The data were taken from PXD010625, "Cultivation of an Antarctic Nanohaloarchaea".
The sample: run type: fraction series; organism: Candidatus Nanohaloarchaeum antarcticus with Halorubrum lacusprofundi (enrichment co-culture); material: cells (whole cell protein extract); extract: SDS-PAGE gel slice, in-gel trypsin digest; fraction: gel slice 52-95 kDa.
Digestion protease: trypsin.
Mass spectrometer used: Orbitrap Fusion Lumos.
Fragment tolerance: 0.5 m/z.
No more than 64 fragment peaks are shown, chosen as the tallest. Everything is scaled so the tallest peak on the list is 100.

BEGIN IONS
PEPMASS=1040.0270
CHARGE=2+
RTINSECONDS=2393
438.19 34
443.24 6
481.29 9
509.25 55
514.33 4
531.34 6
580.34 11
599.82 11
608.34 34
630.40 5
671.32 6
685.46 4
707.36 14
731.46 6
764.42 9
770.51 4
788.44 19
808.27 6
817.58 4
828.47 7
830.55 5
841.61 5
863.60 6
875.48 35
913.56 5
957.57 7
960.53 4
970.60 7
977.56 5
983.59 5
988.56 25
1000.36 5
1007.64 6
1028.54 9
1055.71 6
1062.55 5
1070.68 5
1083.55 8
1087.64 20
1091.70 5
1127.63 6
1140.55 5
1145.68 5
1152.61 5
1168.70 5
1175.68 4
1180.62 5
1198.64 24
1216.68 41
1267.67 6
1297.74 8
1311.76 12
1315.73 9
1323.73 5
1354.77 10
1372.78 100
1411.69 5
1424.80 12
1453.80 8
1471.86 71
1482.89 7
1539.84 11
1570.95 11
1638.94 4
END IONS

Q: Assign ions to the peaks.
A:
b4 438.19
a5 481.29
b5 509.25
y4-NH3 514.33
y4 531.34
a6 580.34
y11-H2O++ 599.82
b6 608.34
y5 630.40
b7 707.36
y6 731.46
b8 764.42
y7-H2O 770.51
y7 788.44
b9 863.60
y8 875.48
y9-H2O 970.60
y9 988.56
y10-NH3 1070.68
y10 1087.64
b11 1091.70
y11-H2O 1198.64
y11 1216.68
y12-H2O 1297.74
y12 1315.73
y13-H2O 1354.77
y13 1372.78
y14-H2O 1453.80
y14 1471.86
y15 1570.95

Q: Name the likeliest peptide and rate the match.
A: (-17.03)-QNDPAVVGVEVISGTVQNNR, 99%

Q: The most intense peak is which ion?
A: The peak at m/z 1372.78 belongs to y13, i.e. the last 13 residues (GVEVISGTVQNNR), charge 1+.

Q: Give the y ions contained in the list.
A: y4, y5, y6, y7, y8, y9, y10, y11, y12, y13, y14 and y15.